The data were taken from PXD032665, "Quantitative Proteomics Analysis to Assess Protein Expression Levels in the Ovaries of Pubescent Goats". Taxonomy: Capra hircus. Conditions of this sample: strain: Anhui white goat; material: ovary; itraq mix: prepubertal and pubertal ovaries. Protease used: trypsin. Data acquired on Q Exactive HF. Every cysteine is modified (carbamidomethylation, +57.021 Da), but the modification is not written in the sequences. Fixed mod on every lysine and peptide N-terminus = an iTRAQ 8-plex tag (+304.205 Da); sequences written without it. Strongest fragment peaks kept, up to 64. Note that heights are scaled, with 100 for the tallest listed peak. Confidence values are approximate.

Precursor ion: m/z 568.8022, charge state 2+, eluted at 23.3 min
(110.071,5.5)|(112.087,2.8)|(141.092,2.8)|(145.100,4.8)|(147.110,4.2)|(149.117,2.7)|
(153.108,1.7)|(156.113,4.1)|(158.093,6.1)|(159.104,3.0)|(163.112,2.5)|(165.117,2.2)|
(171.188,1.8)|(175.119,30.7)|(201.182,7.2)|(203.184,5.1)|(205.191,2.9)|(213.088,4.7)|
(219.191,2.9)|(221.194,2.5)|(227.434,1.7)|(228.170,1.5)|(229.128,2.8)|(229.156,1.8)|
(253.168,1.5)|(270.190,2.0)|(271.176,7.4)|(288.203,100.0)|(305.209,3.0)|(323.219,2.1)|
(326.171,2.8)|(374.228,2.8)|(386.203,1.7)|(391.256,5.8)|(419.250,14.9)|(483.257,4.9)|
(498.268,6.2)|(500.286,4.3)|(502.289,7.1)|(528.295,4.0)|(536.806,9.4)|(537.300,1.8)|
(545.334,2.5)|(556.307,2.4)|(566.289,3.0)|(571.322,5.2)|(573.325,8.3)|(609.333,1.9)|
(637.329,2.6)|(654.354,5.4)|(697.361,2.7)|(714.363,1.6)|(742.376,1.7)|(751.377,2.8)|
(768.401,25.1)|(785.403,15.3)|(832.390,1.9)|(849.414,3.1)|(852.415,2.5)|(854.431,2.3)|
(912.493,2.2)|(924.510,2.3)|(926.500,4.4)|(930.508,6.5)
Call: NM(ox)APDLR [good]
Molecular formula: C40[13C]7H81N14[15N]O15S; Calculated monoisotopic mass: 1135.5962 Da; Mass error: -5.6 ppm; Intensity explained: 58%; Bonds covered: 5 of 6; Protein match: Alpha-adducin (ADD1, A0A452FUX8); Protein positions: 40-46; Neutral mass: 1135.590 Da; Residues the ladder does not order: P4-D5
Annotated peaks: 175.119 is y1, 288.203 is y2, 500.286 is y4, 571.322 is y5, 419.250 is b1, 566.289 is b2, 637.329 is b3, 849.414 is b5, 158.093 is y1-17, 270.190 is y2-18, 271.176 is y2-17, 386.203 is y3-17, 483.257 is y4-17, 654.354 is y6-64, 502.289 is b2-64, 832.390 is b5-17, 391.256 is a1, 609.333 is a3, 536.806 is parent-64^2, 213.088 is internal PD, 326.171 is internal PDL, 112.087 is immonium R-17